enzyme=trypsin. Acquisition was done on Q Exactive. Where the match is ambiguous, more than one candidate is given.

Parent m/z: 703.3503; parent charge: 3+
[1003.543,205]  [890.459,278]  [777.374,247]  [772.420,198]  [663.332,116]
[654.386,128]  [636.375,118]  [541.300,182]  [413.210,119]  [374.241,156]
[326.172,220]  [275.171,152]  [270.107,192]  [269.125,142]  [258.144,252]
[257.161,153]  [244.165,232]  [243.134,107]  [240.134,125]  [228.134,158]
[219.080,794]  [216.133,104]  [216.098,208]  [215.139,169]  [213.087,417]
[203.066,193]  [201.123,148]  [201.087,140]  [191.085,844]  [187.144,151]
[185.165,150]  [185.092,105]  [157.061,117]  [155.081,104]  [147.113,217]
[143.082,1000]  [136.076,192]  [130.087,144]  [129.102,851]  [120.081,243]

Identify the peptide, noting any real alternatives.
1. SMMSQPDLSKIINSSDVQK (99%)

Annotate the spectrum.
129.102 y1-H2O, 130.087 y1-NH3, 147.113 y1, 191.085 a2, 219.080 b2, 257.161 y2-H2O, 258.144 y2-NH3, 275.171 y2, 326.172 int PDL, 374.241 y3, 541.300 int PDLSK, 654.386 int PDLSKI, 663.332 y6, 772.420 y14++, 777.374 y7, 890.459 y8, 1003.543 y9

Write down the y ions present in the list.
y1, y2, y3, y6, y7, y8, y9 and y14.